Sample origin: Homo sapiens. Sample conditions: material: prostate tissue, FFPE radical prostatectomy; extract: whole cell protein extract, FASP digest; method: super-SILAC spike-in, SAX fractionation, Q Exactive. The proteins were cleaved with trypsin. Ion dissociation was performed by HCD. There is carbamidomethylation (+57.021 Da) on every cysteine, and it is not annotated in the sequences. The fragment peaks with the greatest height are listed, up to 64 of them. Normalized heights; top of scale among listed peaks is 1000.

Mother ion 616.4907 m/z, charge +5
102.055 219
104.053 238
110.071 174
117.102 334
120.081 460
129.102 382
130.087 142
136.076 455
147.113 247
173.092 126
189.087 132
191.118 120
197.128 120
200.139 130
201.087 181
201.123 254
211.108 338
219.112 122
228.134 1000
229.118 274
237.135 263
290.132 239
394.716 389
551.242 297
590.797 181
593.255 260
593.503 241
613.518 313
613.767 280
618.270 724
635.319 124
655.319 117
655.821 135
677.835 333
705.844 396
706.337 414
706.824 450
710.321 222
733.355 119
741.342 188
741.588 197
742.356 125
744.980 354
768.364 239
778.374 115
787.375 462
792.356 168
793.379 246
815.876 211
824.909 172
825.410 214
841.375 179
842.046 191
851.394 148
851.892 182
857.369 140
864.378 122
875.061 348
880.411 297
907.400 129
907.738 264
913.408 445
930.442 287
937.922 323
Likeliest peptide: VQIDTFKENEN[+0.9840]GEYTEHLHSASCQIK
Probability correct: 95%
Theoretical neutral mass: 3077.4036 Da
Precursor mass error: +4.4 ppm
Share of listed intensity explained: 48%
From protein: Alpha-globin transcription factor CP2 (TFCP2, Q12800)
Residues: 211-236
Order taken from the database: V1-Q2, K7-E10, H17-L18, S20-A21, S22-I25
Ions assigned: 147.113 -> y1; 635.319 -> y5; 793.379 -> y7; 930.442 -> y8; 590.797 -> y10++; 655.319 -> y11++; 705.844 -> y12++; 787.375 -> y13++; 851.892 -> y14++; 880.411 -> y15++; 937.922 -> y16++; 792.356 -> y20+++; 841.375 -> y21+++; 875.061 -> y22+++; 913.408 -> y23+++; 228.134 -> b2; 129.102 -> y1-H2O; 130.087 -> y1-NH3; 778.374 -> y13-H2O++; 211.108 -> b2-NH3; 200.139 -> a2; 201.123 -> internal-ID-CO; 229.118 -> internal-ID; 102.055 -> immonium E; 110.071 -> immonium H; 120.081 -> immonium F; 136.076 -> immonium Y; 655.821 -> y11++ 13C